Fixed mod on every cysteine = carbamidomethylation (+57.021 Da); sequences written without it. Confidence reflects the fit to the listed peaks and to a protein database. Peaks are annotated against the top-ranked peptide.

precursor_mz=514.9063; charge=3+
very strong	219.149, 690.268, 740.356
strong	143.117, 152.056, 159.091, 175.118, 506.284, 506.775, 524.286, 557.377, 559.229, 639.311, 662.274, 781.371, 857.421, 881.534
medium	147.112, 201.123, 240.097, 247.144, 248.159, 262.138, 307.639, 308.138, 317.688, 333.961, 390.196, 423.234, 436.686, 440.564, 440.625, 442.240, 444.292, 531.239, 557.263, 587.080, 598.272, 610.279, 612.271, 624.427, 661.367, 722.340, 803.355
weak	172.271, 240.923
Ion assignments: none
Sequence: unidentified

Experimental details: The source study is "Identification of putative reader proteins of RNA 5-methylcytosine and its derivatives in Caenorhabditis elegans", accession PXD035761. Species of origin: Caenorhabditis elegans. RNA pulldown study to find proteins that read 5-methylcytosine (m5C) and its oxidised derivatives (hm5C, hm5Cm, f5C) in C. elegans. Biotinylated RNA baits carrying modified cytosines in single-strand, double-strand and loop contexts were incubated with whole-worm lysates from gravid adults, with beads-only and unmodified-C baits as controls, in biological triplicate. Recorded for this sample: material: whole worm lysate, RNA bait pulldown; time: gravid adult; medium: NGM plates with E. coli HB101. Digestion was done with trypsin. Analysis was carried out on Q Exactive. Fragment m/z values are singly charged equivalents where a charge could be assigned, and as recorded otherwise.